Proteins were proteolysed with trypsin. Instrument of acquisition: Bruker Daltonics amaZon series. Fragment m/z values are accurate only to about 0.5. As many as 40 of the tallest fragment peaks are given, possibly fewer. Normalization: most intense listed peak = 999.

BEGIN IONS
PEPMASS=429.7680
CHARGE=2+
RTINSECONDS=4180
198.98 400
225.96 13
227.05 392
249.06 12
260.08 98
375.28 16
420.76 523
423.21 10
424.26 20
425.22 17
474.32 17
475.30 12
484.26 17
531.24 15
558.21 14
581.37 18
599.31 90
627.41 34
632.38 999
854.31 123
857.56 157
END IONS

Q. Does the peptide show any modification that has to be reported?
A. None.

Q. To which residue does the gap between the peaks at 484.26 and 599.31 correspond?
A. The gap comes to 115.05. The residue that fits is aspartate (D), residue mass 115.03.

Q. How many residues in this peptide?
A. 8 residues.

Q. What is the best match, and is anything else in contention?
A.
- LISAVDLK | almost certain, 98%

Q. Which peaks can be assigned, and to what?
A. a2 (198.98), b2 (227.05), y2 (260.08), y3 (375.28), precursor-H2O 2+ (420.76), b5 (484.26), b6 (599.31), y6 (632.38)